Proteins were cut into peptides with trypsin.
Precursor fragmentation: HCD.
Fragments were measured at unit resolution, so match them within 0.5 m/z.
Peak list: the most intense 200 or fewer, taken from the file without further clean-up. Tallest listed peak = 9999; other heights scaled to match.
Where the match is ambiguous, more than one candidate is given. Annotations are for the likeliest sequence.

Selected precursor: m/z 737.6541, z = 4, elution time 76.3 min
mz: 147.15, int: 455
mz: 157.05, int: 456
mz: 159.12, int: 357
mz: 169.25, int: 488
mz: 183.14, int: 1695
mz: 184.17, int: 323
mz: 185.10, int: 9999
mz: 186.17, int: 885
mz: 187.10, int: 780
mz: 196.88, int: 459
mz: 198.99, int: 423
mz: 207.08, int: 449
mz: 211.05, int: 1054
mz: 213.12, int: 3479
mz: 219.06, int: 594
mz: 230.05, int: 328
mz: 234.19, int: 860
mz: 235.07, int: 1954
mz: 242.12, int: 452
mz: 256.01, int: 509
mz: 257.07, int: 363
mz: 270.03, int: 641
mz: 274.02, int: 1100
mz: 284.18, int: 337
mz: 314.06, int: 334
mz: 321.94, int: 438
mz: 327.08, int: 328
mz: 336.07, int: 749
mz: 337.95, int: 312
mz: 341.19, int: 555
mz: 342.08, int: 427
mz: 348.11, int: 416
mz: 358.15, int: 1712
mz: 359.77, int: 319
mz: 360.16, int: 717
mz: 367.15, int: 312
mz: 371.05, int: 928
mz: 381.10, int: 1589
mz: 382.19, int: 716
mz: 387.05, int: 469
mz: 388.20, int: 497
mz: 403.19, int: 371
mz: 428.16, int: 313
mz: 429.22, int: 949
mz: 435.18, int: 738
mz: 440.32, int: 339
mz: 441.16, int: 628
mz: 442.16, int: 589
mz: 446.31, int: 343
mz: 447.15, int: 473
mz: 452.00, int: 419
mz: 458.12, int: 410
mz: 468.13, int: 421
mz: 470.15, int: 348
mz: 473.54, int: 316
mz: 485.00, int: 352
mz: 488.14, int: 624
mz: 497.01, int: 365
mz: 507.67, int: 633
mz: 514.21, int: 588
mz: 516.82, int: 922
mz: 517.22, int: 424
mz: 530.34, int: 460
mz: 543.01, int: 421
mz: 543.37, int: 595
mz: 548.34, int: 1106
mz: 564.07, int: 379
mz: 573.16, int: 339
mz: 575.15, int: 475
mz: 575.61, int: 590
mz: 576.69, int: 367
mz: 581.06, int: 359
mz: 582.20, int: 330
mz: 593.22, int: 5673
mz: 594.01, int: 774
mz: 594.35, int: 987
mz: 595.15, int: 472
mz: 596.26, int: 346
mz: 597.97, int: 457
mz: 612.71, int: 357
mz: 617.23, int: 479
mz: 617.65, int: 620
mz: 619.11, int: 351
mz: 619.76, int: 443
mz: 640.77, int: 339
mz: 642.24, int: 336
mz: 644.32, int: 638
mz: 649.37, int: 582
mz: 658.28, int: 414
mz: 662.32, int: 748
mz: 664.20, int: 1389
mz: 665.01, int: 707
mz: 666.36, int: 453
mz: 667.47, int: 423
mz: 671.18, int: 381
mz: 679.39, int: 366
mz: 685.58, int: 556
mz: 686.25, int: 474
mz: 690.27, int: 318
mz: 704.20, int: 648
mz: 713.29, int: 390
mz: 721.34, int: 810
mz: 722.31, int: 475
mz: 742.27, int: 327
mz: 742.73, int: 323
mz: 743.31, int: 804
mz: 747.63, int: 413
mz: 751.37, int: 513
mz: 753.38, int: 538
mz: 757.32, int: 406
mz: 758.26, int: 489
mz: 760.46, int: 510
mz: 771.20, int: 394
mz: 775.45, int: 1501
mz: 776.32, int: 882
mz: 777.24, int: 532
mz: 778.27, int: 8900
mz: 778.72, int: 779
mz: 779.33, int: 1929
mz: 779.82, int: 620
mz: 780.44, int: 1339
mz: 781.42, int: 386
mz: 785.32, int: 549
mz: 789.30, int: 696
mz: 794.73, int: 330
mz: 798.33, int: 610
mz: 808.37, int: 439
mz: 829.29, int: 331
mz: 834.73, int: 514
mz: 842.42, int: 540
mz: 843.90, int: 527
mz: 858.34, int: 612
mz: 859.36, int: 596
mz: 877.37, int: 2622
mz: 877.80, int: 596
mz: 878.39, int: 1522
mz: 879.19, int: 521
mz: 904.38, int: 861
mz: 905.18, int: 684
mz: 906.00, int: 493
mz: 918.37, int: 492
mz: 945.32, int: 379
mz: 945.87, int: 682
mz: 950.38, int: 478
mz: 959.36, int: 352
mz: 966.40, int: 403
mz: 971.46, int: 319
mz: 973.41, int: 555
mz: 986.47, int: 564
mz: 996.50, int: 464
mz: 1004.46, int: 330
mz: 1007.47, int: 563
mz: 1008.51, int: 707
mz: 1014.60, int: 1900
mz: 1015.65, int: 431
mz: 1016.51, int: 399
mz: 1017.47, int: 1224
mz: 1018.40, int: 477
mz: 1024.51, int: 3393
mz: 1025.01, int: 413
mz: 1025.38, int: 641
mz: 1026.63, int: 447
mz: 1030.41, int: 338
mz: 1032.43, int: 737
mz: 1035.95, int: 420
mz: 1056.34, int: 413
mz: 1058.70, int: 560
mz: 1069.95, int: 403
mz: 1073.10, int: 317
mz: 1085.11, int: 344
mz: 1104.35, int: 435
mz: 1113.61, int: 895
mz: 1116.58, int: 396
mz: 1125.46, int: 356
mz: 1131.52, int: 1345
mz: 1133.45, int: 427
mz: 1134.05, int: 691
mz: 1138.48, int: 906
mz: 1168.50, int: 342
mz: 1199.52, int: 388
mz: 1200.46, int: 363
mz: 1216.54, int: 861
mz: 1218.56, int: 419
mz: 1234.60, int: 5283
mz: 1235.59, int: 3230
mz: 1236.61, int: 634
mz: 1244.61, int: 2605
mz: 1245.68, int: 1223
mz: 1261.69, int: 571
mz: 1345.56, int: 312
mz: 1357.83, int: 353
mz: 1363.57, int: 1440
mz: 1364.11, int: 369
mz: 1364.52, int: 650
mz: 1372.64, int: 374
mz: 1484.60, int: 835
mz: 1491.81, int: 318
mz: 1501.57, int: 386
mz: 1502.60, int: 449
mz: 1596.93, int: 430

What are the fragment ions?
234.19 y_2+, 381.10 y_3+, 593.22 y_5+, 664.20 y_6+, 721.34 y_7+, 778.27 y_8+, 877.37 y_9+, 1024.51 y_10+, 1234.60 y_12+, 1363.57 y_13+, 1491.81 y_14+, 213.12 b_2+, 270.03 b_3+, 1017.47 b_10+, 1116.58 b_11+, 743.31 b_21+++, 1216.54 y_12-H2O+, 185.10 a_2+, 242.12 a_3+, 665.01 y_6+ M+1, 722.31 y_7+ M+1, 1018.40 b_10+ M+1, 1235.59 y_12+ M+1

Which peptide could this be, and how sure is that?
* VLGESPVPHTVLNLKEPLFVGGAPDFSK, confident